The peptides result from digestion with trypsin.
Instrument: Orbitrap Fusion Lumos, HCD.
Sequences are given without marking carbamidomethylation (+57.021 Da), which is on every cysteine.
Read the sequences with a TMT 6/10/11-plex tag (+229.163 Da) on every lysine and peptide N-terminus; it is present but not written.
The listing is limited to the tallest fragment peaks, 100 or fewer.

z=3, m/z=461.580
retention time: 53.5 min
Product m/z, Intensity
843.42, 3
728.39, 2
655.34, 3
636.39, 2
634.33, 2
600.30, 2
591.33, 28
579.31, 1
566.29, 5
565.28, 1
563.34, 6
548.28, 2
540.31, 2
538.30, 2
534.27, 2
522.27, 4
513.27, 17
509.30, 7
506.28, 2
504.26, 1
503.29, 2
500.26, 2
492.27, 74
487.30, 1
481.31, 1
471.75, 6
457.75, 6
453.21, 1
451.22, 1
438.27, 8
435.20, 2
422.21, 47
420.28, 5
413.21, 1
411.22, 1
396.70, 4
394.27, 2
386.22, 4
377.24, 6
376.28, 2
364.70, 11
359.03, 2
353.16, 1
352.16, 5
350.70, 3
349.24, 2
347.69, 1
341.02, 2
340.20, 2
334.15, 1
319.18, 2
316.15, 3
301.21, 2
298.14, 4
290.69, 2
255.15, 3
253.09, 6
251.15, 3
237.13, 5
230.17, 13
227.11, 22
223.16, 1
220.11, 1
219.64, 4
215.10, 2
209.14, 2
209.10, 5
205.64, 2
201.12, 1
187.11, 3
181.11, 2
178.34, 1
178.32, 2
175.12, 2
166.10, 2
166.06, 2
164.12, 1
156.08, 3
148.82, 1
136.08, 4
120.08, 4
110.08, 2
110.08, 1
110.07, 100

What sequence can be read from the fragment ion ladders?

Charge 3+ and m/z 461.580 put the neutral mass of the precursor at 1381.718 Da.

y-ion series, C-terminus onward, starting at 19.018 (water plus a proton):
y2 227.11: +208.09 = possibly A + H
y3 340.20: +113.09 = L/I
y5 540.31: +200.11 = possibly L/I + S, or T + V
y6 655.34: +115.03 = D
Remainder from the last y ion to MH+: 727.39 = residues left unassigned

b ions in order from the N-terminus, measured from a proton (1.007):
b1 377.24: +376.23 = F with the terminal +229.16
b2 492.27: +115.03 = D
b3 591.33: +99.06 = V
b4 728.39: +137.06 = H
b5 843.42: +115.03 = D

Together the steps give FDVHD[gap 200.11]L[gap 208.09], with each open stretch written as its mass. L stands for leucine or isoleucine, which have the same mass.

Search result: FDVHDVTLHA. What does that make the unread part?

200.11 = VT (calculated 200.116)
208.09 = HA (calculated 208.096)
Its calculated mass is 1381.719 Da, and the precursor gives 1381.718.

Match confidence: secure
Explained peaks: 227.11 y2 +HA; 340.20 y3 +L; 540.31 y5 +VT; 655.34 y6 +D; 396.70 y7++ +H; 377.24 b1 +F; 492.27 b2 +D; 591.33 b3 +V; 728.39 b4 +H; 364.70 b4++; 843.42 b5 +D; 422.21 b5++; 471.75 b6++ +V; 522.27 b7++ +T; 209.10 y2-H2O; 413.21 b5-H2O++; 513.27 b7-H2O++; 349.24 a1; 563.34 a3; 187.11 int DV-CO; 201.12 int VT; 209.14 int VH-CO; 215.10 int DV; 223.16 int LH-CO; 237.13 int VH; 251.15 int LH; 253.09 int HD; 298.14 int DVT-H2O; 316.15 int DVT; 352.16 int DVH; 453.21 int HDVT; 110.07 imm(H); 120.08 imm(F); 230.17 cleaved tag